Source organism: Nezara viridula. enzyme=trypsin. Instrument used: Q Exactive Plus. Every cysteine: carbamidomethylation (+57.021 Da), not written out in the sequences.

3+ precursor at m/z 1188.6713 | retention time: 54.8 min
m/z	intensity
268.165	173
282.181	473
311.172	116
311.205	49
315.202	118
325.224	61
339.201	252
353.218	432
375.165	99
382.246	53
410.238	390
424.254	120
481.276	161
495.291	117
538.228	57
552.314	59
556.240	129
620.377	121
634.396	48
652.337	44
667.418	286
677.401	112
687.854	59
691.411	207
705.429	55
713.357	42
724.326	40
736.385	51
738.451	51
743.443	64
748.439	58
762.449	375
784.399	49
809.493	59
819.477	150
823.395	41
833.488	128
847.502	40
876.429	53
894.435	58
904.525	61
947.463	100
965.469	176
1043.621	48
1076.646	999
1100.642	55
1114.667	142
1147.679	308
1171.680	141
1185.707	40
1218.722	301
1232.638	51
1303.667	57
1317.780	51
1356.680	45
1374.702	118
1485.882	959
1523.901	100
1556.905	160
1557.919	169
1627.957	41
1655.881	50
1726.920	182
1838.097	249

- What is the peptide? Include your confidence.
    YAYSAPAVAAPAVAAPLAAPLAAPAVAAPAVAAPLAAPAK, probability 99%

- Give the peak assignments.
  315.20 [y3] | 667.42 [y7] | 738.45 [y8] | 809.49 [y9] | 1076.65 [y12] | 1147.68 [y13] | 1218.72 [y14] | 1317.78 [y15] | 1485.88 [y17] | 743.44 [y17++] | 1556.91 [y18] | 1627.96 [y19] | 1838.10 [y21] | 556.24 [b5] | 724.33 [b7] | 823.40 [b8] | 894.44 [b9] | 965.47 [b10] | 1232.64 [b13] | 1303.67 [b14] | 1374.70 [b15] | 1655.88 [b18] | 1726.92 [b19] | 538.23 [b5-H2O] | 876.43 [b9-H2O] | 947.46 [b10-H2O] | 1356.68 [b15-H2O] | 268.17 [internal-PAV] | 282.18 [internal-APL] | 311.17 [internal-AAPA] | 339.20 [internal-APAV] | 353.22 [internal-AAPL] | 410.24 [internal-PAVAA] | 1557.92 [y18 iso1]